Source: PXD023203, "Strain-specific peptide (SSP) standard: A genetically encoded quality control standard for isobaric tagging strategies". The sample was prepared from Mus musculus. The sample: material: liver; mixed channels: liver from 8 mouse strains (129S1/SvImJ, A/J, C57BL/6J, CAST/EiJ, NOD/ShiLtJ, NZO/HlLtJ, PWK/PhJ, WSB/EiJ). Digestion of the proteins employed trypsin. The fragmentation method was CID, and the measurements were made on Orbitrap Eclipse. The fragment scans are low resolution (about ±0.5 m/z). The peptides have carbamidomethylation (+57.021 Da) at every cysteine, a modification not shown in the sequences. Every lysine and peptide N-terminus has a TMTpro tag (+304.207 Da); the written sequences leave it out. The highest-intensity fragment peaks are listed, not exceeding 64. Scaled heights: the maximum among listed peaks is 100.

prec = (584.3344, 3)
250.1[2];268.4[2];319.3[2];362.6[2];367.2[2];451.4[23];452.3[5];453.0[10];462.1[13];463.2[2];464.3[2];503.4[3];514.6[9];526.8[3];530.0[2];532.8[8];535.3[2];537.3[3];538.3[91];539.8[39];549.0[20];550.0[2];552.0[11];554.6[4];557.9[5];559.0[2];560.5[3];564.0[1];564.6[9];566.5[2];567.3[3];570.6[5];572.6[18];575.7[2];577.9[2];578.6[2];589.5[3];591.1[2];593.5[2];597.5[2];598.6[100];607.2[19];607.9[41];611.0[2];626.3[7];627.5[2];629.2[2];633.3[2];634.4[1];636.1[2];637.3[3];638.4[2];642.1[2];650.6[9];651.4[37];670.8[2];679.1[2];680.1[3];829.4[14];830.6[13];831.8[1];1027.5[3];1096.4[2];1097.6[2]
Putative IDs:
* FETFPTSVSK	99%
Modified residues: only the fixed ones
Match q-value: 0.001
Measured neutral mass: 1749.981 Da
Order not fixed by the main ion series: E2-T3, P5-T6
Fragment ions: 598.6: b8-H2O 2+; 538.3: y2; 451.4: y1; 549.0: b7-H2O 2+; 607.2: b8 2+; 829.4: b4; 462.1: y6 2+; 453.0: y6-H2O 2+; 650.6: y9 2+; 514.6: b6 2+; 557.9: b7 2+; 637.3: y3; 1027.5: b6; 578.6: precursor-H2O 3+; 319.3: y3 2+; 535.3: y7 2+